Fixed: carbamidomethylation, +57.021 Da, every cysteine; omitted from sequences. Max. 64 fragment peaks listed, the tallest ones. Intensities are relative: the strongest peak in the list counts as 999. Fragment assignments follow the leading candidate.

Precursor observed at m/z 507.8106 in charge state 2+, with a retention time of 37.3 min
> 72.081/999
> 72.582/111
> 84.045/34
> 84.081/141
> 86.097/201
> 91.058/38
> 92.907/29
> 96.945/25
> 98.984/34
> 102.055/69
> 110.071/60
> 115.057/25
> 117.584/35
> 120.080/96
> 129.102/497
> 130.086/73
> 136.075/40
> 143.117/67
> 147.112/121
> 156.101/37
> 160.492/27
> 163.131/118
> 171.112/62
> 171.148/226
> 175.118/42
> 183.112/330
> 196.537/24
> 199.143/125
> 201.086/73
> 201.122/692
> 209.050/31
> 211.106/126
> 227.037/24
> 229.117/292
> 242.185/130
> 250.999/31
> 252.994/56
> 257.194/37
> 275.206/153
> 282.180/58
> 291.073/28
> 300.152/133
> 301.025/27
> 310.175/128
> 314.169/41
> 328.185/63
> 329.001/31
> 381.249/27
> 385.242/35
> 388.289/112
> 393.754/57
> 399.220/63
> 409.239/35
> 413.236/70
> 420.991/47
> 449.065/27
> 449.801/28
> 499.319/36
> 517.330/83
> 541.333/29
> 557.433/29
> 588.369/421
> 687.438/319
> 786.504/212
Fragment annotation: 147.112 [y1]; 275.206 [y2]; 388.289 [y3]; 517.330 [y4]; 588.369 [y5]; 687.438 [y6]; 786.504 [y7]; 393.754 [y7++]; 229.117 [b2]; 328.185 [b3]; 129.102 [y1-H2O]; 130.086 [y1-NH3]; 257.194 [y2-H2O]; 499.319 [y4-H2O]; 385.242 [y7-NH3++]; 211.106 [b2-H2O]; 310.175 [b3-H2O]; 409.239 [b4-H2O]; 102.055 [a1]; 201.122 [a2]; 143.117 [int(VA-CO)]; 171.112 [int(VA)]; 171.148 [int(VV-CO)]; 199.143 [int(VV)]; 201.086 [int(AE)]; 242.185 [int(LK)]; 300.152 [int(VAE)]; 314.169 [int(AEL)]; 399.220 [int(VVAE)]; 413.236 [int(VAEL)]; 72.081 [imm V]; 84.045 [imm E-H2O]; 84.081 [imm K-NH3]; 86.097 [imm L/I]
Suggested sequence: EVVVAELKK, confident
Chemical formula: C46H83N11O14; Error: -5.4 ppm; Cleavages seen: 7 of 8; Order taken from the database: E1-V2

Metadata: Origin (species): Nitrospira moscoviensis. Recorded for this sample: run type: fraction series; strain: M-1; genome: NZ_CP011801.1; material: cells; medium: NOB mineral salts medium with nitrite; setting: membrane bioreactor, steady state; extract: soluble protein fraction, high pH reversed-phase fractionated; fraction: high pH fraction 5. Proteolytic enzyme: trypsin. Instrument = Q Exactive.